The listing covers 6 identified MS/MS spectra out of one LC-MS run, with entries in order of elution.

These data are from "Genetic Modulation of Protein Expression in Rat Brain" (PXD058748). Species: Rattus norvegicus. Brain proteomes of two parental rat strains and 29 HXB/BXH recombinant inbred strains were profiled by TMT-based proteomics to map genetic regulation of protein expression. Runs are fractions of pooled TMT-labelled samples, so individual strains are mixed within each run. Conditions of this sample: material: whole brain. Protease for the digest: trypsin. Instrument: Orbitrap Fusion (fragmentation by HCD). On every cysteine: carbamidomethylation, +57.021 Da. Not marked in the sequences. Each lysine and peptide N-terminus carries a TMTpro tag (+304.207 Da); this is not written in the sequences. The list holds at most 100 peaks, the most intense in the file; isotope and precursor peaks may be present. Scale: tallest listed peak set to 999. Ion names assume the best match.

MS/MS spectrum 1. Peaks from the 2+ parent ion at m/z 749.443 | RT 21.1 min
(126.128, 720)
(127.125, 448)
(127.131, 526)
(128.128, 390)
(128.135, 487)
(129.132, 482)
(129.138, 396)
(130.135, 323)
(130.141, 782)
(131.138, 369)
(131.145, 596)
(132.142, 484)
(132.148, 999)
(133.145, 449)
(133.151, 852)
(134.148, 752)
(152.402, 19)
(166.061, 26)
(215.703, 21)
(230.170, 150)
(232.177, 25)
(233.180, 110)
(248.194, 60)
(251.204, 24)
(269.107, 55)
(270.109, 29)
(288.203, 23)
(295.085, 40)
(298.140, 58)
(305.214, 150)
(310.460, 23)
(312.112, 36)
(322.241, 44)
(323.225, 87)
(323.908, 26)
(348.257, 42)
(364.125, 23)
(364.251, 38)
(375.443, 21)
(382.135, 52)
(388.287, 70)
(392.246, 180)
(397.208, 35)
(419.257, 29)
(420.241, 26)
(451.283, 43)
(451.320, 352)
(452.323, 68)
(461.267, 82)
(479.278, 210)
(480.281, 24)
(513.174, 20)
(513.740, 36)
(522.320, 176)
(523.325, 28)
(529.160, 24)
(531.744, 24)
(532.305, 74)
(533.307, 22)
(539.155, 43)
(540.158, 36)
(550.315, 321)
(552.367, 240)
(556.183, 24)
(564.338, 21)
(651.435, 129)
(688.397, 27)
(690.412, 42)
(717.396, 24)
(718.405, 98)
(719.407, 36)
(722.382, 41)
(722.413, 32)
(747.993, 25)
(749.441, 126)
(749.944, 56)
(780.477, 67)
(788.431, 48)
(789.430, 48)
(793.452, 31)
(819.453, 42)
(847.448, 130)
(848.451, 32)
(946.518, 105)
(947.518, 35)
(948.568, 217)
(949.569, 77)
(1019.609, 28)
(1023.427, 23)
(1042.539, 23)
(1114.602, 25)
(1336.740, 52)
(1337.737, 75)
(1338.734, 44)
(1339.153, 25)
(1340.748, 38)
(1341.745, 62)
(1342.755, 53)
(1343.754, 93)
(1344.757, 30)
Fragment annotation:
  451.320 y1 +K
  552.367 y2 +T
  651.435 y3 +V
  780.477 y4 +E
  948.568 y6 +PA
  1019.609 y7 +A
  392.246 b1 +S
  479.278 b2 +S
  550.315 b3 +A
  718.405 b5 +PA
  847.448 b6 +E
  946.518 b7 +V
  461.267 b2-18
  532.305 b3-18
  364.251 a1
  451.283 a2
  522.320 a3
  690.412 a5
  819.453 a6
  749.441 prec(2+)
  298.140 int. PAE
  397.208 int. PAEV
  305.214 intact tag
  126.128 tag reporter
  127.125 tag reporter
  127.131 tag reporter
  128.128 tag reporter
  128.135 tag reporter
  129.132 tag reporter
  129.138 tag reporter
  130.135 tag reporter
  130.141 tag reporter
  131.138 tag reporter
  131.145 tag reporter
  132.142 tag reporter
  132.148 tag reporter
  133.145 tag reporter
  133.151 tag reporter
  134.148 tag reporter
  452.323 y1 M+1
  480.281 b2 M+1
  523.325 a3 M+1
  533.307 b3-18 M+1
  719.407 b5 M+1
  749.944 prec(2+) M+1
  848.451 b6 M+1
  947.518 b7 M+1
  949.569 y6 M+1
Best match: SSAPAEVTK
How sure: confident
Chemical formula: C53[13C]14H114N12[15N]4O21
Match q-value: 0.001
Source protein: Endothelin receptor type B (Ednrb, P21451)
Stretches of unproven order: P4-A5

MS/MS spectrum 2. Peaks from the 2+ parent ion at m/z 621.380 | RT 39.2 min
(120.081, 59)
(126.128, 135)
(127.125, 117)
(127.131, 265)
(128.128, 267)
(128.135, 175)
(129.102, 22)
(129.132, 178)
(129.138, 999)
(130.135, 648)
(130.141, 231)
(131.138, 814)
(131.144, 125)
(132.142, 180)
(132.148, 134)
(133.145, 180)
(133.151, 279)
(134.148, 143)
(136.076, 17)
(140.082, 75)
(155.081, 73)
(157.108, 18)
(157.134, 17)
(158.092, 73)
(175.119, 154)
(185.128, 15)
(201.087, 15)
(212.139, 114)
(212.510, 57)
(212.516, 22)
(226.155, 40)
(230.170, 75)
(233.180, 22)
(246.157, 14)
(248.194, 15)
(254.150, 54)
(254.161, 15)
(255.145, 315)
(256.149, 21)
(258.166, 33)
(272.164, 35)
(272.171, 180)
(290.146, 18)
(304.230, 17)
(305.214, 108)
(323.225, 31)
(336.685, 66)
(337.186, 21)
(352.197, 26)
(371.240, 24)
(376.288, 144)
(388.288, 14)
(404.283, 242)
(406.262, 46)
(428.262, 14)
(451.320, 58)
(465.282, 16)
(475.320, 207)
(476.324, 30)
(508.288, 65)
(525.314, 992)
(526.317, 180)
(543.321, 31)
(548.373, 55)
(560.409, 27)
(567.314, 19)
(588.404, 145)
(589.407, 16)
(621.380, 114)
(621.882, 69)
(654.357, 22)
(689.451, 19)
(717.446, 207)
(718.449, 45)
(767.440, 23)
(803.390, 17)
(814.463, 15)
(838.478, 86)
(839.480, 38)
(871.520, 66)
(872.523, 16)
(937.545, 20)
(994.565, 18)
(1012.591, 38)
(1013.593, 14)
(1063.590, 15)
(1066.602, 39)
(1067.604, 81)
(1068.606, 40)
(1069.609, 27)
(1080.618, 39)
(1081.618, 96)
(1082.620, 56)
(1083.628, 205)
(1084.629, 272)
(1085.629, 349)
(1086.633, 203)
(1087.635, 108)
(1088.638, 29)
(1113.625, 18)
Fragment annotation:
  175.119 y1 +R
  272.171 y2 +P
  371.240 y3 +V
  428.262 y4 +G
  525.314 y5 +P
  654.357 y6 +E
  767.440 y7 +I
  838.478 y8 +A
  404.283 b1 +V
  475.320 b2 +A
  588.404 b3 +I
  717.446 b4 +E
  871.520 b6 +PG
  157.108 y1-18
  158.092 y1-17
  254.161 y2-18
  255.145 y2-17
  508.288 y5-17
  376.288 a1
  560.409 a3
  689.451 a4
  621.380 prec(2+)
  155.081 int. PG
  157.134 int. AI-28
  185.128 int. AI
  254.150 int. PGV
  305.214 intact tag
  126.128 tag reporter
  127.125 tag reporter
  127.131 tag reporter
  128.128 tag reporter
  128.135 tag reporter
  129.132 tag reporter
  129.138 tag reporter
  130.135 tag reporter
  130.141 tag reporter
  131.138 tag reporter
  131.144 tag reporter
  132.142 tag reporter
  132.148 tag reporter
  133.145 tag reporter
  133.151 tag reporter
  134.148 tag reporter
  256.149 y2-17 M+1
  476.324 b2 M+1
  526.317 y5 M+1
  589.407 b3 M+1
  621.882 prec(2+) M+1
  718.449 b4 M+1
  839.480 y8 M+1
  872.523 b6 M+1
Best match: VAIEPGVPR
How sure: confident
Chemical formula: C50[13C]7H97N13[15N]2O15
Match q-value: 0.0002
Stretches of unproven order: none

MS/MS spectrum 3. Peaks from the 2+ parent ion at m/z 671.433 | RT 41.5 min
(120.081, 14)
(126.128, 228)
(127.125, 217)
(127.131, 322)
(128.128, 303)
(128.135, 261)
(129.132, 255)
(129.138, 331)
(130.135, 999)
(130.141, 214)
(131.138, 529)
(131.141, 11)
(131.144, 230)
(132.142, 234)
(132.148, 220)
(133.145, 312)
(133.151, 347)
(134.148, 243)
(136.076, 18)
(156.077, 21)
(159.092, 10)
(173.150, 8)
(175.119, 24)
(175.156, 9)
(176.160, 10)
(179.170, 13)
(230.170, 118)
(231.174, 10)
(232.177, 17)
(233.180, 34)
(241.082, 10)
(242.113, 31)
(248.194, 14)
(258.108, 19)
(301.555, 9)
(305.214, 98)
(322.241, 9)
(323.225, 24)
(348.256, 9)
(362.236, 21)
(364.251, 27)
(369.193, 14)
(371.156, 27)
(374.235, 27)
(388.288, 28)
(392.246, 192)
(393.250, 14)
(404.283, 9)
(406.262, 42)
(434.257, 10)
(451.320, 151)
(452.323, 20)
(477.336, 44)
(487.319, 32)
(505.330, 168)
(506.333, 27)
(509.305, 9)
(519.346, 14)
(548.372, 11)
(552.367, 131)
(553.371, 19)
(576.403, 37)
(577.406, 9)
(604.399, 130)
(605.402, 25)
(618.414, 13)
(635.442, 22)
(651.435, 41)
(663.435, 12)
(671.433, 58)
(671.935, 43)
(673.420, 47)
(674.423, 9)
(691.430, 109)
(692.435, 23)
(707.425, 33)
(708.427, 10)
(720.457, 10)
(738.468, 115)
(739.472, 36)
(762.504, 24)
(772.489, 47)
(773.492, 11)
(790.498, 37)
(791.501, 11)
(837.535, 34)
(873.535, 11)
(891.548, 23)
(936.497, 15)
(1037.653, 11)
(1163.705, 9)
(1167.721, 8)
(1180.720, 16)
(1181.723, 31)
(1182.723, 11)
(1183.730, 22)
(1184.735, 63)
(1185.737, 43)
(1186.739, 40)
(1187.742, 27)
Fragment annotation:
  451.320 y1 +K
  552.367 y2 +T
  651.435 y3 +V
  738.468 y4 +S
  837.535 y5 +V
  392.246 b1 +S
  505.330 b2 +L
  604.399 b3 +V
  691.430 b4 +S
  790.498 b5 +V
  891.548 b6 +T
  720.457 y4-18
  487.319 b2-18
  673.420 b4-18
  772.489 b5-18
  873.535 b6-18
  364.251 a1
  477.336 a2
  576.403 a3
  663.435 a4
  762.504 a5
  671.433 prec(2+)
  305.214 intact tag
  126.128 tag reporter
  127.125 tag reporter
  127.131 tag reporter
  128.128 tag reporter
  128.135 tag reporter
  129.132 tag reporter
  129.138 tag reporter
  130.135 tag reporter
  130.141 tag reporter
  131.138 tag reporter
  131.141 tag reporter
  131.144 tag reporter
  132.142 tag reporter
  132.148 tag reporter
  133.145 tag reporter
  133.151 tag reporter
  134.148 tag reporter
  393.250 b1 M+1
  452.323 y1 M+1
  506.333 b2 M+1
  553.371 y2 M+1
  577.406 a3 M+1
  605.402 b3 M+1
  671.935 prec(2+) M+1
  674.423 b4-18 M+1
  692.435 b4 M+1
  739.472 y4 M+1
  773.492 b5-18 M+1
  791.501 b5 M+1
Best match: SLVSVTK
How sure: confident
Chemical formula: C48[13C]14H110N10[15N]4O17
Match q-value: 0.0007
Stretches of unproven order: none

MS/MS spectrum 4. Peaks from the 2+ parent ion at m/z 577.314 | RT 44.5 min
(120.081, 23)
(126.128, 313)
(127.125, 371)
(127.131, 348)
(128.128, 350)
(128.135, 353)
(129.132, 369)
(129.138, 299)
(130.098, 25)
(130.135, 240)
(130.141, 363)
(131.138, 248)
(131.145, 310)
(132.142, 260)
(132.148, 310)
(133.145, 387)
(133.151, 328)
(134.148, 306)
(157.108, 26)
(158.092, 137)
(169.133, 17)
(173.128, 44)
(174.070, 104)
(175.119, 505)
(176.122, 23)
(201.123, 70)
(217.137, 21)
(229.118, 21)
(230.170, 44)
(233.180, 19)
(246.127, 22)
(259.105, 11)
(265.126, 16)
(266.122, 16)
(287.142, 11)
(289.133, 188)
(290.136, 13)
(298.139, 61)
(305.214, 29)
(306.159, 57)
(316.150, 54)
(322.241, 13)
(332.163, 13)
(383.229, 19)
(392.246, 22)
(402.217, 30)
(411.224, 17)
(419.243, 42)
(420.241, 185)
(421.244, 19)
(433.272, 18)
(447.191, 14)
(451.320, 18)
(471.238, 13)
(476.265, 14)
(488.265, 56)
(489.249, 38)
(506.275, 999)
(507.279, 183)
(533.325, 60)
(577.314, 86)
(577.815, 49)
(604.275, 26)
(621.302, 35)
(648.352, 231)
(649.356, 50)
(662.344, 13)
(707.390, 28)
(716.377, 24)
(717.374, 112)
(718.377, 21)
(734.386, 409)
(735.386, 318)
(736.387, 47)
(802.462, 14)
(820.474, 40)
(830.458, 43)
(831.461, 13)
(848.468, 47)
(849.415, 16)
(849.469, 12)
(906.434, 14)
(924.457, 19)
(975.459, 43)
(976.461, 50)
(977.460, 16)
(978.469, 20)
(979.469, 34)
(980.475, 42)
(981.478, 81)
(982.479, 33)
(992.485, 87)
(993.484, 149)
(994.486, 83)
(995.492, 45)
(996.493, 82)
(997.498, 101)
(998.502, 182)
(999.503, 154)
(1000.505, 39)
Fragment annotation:
  175.119 y1 +R
  306.159 y2 +M
  419.243 y3 +L
  506.275 y4 +S
  621.302 y5 +D
  734.386 y6 +I
  420.241 b1 +D
  533.325 b2 +I
  648.352 b3 +D
  848.468 b5 +SL
  157.108 y1-18
  158.092 y1-17
  289.133 y2-17
  402.217 y3-17
  488.265 y4-18
  489.249 y4-17
  604.275 y5-17
  716.377 y6-18
  717.374 b4-18
  830.458 b5-18
  392.246 a1
  820.474 a5
  577.314 prec(2+)
  173.128 int. SL-28
  201.123 int. SL
  229.118 int. ID
  298.139 int. IDS-18
  316.150 int. IDS
  332.163 int. SLM
  447.191 int. DSLM
  305.214 intact tag
  126.128 tag reporter
  127.125 tag reporter
  127.131 tag reporter
  128.128 tag reporter
  128.135 tag reporter
  129.132 tag reporter
  129.138 tag reporter
  130.135 tag reporter
  130.141 tag reporter
  131.138 tag reporter
  131.145 tag reporter
  132.142 tag reporter
  132.148 tag reporter
  133.145 tag reporter
  133.151 tag reporter
  134.148 tag reporter
  176.122 y1 M+1
  290.136 y2-17 M+1
  421.244 b1 M+1
  507.279 y4 M+1
  577.815 prec(2+) M+1
  649.356 b3 M+1
  718.377 b4-18 M+1
  735.386 y6 M+1
  736.387 y6 M+2
  831.461 b5-18 M+1
  849.469 b5 M+1
Best match: DIDSLMR
How sure: confident
Chemical formula: C42[13C]7H85N11[15N]2O16S
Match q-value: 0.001
Source protein: Phospholipid-transporting ATPase (Atp8a1, A6JDA0)
Stretches of unproven order: none

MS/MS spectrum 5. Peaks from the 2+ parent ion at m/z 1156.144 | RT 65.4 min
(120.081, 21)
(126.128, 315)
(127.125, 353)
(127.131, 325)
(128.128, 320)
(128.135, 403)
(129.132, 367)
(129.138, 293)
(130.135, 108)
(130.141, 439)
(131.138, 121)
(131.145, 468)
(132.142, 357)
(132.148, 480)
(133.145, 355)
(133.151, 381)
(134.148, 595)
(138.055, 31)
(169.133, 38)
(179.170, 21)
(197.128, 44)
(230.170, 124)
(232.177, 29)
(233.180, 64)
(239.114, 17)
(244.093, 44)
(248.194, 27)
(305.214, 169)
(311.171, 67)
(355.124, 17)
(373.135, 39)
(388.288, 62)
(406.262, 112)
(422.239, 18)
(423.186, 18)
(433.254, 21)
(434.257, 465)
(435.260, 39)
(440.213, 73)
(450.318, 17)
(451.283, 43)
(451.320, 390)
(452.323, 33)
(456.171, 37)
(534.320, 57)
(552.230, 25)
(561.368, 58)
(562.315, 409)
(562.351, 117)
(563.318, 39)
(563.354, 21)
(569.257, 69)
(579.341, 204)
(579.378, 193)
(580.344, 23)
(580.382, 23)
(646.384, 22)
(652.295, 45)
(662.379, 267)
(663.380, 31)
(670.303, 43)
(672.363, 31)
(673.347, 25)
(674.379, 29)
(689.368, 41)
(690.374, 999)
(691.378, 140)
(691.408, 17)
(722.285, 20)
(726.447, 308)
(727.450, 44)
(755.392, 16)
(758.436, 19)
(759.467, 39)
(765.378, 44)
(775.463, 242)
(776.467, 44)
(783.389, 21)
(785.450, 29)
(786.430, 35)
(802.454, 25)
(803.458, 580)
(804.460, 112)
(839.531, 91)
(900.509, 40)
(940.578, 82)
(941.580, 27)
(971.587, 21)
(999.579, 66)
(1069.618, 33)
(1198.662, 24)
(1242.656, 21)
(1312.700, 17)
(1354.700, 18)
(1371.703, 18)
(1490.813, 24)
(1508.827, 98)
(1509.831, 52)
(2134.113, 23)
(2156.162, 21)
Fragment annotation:
  451.320 y1 +K
  579.378 y2 +Q
  726.447 y3 +F
  839.531 y4 +L
  940.578 y5 +T
  1069.618 y6 +E
  1198.662 y7 +E
  1312.700 y8 +N
  1508.827 y10 +PV
  434.257 b1 +E
  562.315 b2 +Q
  690.374 b3 +Q
  803.458 b4 +L
  900.509 b5 +P
  999.579 b6 +V
  1242.656 b8 +NE
  1371.703 b9 +E
  561.368 y2-18
  562.351 y2-17
  1490.813 y10-18
  802.454 y11-18(2+)
  672.363 b3-18
  673.347 b3-17
  785.450 b4-18
  786.430 b4-17
  406.262 a1
  534.320 a2
  662.379 a3
  775.463 a4
  971.587 a6
  169.133 int. PV-28
  197.128 int. PV
  244.093 int. NE
  311.171 int. PVN
  355.124 int. NEE-18
  373.135 int. NEE
  440.213 int. PVNE
  569.257 int. PVNEE
  670.303 int. PVNEET
  120.081 immonium F
  305.214 intact tag
  126.128 tag reporter
  127.125 tag reporter
  127.131 tag reporter
  128.128 tag reporter
  128.135 tag reporter
  129.132 tag reporter
  129.138 tag reporter
  130.135 tag reporter
  130.141 tag reporter
  131.138 tag reporter
  131.145 tag reporter
  132.142 tag reporter
  132.148 tag reporter
  133.145 tag reporter
  133.151 tag reporter
  134.148 tag reporter
  435.260 b1 M+1
  452.323 y1 M+1
  563.318 b2 M+1
  563.354 y2-17 M+1
  580.382 y2 M+1
  663.380 a3 M+1
  691.378 b3 M+1
  727.450 y3 M+1
  776.467 a4 M+1
  804.460 b4 M+1
  941.580 y5 M+1
  1509.831 y10 M+1
Best match: EQQLPVNEETLFQK
How sure: confident
Chemical formula: C91[13C]14H169N21[15N]4O32
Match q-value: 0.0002
Source protein: Pogo transposable element derived with ZNF domain (Pogz, A0ABK0LDR4)
Stretches of unproven order: none

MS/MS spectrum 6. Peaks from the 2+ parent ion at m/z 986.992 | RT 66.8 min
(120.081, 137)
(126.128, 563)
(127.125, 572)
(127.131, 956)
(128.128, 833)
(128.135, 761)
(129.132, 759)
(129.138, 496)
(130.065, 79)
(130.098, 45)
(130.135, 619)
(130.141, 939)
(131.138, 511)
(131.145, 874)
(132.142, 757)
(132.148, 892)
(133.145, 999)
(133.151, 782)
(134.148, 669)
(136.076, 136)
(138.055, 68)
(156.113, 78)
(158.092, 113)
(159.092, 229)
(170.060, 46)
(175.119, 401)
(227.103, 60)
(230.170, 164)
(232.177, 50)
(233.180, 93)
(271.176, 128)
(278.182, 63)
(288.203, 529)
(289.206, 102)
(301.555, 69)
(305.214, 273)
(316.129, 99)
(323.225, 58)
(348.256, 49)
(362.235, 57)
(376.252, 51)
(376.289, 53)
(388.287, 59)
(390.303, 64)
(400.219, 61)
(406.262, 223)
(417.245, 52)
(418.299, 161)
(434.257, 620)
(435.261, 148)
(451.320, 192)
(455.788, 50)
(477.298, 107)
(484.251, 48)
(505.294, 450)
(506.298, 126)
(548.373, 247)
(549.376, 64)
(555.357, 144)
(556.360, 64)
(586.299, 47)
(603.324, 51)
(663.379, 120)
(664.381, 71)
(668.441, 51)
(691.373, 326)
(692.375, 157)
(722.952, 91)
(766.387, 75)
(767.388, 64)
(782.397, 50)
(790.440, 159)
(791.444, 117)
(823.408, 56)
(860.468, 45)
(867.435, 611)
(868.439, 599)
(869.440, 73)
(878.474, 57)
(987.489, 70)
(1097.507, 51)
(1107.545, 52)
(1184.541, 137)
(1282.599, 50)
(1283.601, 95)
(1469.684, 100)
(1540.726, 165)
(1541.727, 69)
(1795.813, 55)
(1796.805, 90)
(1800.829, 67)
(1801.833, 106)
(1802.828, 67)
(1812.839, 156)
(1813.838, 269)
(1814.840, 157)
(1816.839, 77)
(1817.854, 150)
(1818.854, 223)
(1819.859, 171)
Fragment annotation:
  175.119 y1 +R
  288.203 y2 +L
  417.245 y3 +E
  603.324 y4 +W
  766.387 y5 +Y
  867.435 y6 +T
  1282.599 y10
  434.257 b1 +E
  505.294 b2 +A
  691.373 b3 +W
  790.440 b4 +V
  158.092 y1-17
  271.176 y2-17
  400.219 y3-17
  586.299 y4-17
  406.262 a1
  477.298 a2
  663.379 a3
  316.129 int. WE
  136.076 immonium Y
  159.092 immonium W
  305.214 intact tag
  126.128 tag reporter
  127.125 tag reporter
  127.131 tag reporter
  128.128 tag reporter
  128.135 tag reporter
  129.132 tag reporter
  129.138 tag reporter
  130.135 tag reporter
  130.141 tag reporter
  131.138 tag reporter
  131.145 tag reporter
  132.142 tag reporter
  132.148 tag reporter
  133.145 tag reporter
  133.151 tag reporter
  134.148 tag reporter
  289.206 y2 M+1
  435.261 b1 M+1
  506.298 b2 M+1
  664.381 a3 M+1
  692.375 b3 M+1
  767.388 y5 M+1
  791.444 b4 M+1
  868.439 y6 M+1
  869.440 y6 M+2
Best match: EAWVSNDTYWELR
How sure: confident
Chemical formula: C84[13C]7H130N20[15N]2O27
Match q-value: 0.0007
Source protein: Oxysterol-binding protein (Osbpl6, A6HMH4)
Stretches of unproven order: S5-D7